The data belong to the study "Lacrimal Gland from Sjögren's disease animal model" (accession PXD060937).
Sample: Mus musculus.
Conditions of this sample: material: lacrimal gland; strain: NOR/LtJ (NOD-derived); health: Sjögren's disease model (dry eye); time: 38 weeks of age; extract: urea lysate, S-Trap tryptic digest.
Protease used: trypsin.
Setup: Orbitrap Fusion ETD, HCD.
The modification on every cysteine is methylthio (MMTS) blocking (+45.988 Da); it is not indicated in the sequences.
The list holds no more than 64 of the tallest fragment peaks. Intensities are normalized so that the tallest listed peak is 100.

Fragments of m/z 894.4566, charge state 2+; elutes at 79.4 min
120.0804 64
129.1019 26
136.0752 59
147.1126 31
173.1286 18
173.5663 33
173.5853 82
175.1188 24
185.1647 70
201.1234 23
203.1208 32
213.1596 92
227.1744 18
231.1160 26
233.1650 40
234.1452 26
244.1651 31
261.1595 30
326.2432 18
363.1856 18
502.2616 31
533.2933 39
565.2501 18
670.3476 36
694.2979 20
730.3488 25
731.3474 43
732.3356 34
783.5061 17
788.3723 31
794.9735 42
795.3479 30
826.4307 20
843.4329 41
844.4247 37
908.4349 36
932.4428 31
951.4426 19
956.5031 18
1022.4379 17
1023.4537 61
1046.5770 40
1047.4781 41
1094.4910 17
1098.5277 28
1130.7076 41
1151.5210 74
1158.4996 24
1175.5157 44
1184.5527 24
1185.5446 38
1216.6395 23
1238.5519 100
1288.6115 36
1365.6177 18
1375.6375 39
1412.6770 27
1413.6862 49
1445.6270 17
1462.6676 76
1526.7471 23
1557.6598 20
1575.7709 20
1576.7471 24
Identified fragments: 129.1019 y1-H2O, 147.1126 y1, 185.1647 a2, 213.1596 b2, 234.1452 y2, 326.2432 b3, 363.1856 y3, 533.2933 y5, 670.3476 y6, 788.3723 y14^2, 932.4428 y8, 1047.4781 y9, 1158.4996 y10-NH3, 1175.5157 y10, 1288.6115 y11, 1375.6375 y12, 1445.6270 y13-NH3, 1462.6676 y13, 1575.7709 y14
Assignment: VLISSLQDCLHGIESK (very strong)
Intensity explained: 32%; Protein's organism: Mus musculus; Measured neutral mass: 1786.899 Da; Order not shown by the fragments: V1-L2, C9-L10, G12-I13